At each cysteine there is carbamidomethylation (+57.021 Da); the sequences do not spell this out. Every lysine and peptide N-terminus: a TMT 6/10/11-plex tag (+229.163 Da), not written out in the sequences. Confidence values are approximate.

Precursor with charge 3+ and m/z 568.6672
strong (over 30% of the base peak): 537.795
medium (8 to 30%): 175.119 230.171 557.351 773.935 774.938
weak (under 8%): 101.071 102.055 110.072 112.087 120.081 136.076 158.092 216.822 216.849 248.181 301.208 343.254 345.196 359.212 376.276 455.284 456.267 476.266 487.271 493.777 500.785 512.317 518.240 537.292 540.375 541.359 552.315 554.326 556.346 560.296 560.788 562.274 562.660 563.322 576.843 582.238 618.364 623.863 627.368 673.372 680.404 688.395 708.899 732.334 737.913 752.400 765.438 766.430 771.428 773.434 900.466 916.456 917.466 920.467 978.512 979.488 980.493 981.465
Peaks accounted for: 175.119: y1; 552.315: y4; 752.400: y6; 623.863: y8++; 680.404: y9++; 345.196: b1; 512.317: b5++; 576.843: b6++; 627.368: b7++; 708.899: b8++; 765.438: b9++; 158.092: y1-NH3; 618.364: b7-H2O++; 562.660: prec-H2O+++; 102.055: immonium E; 110.072: immonium H; 112.087: immonium R-NH3; 136.076: immonium Y; 230.171: tag ion
Putative peptide: DLHKAETYLR (prob. 99%)
Explained intensity: 24%
Cleavages seen: 8 of 9
Protein match: Somatotropin (Gh1, P01244)
Protein's organism: Rattus norvegicus
Neutral mass: 1702.980 Da

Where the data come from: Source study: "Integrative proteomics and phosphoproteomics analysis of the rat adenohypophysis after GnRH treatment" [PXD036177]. organism=Rattus norvegicus. Conditions of this sample: material: adenohypophysis; multiplexed conditions: negative control and GnRH (gonadorelin) treated. The protein sample was treated with trypsin for digestion. Instrument: Q Exactive HF; fragmentation: HCD.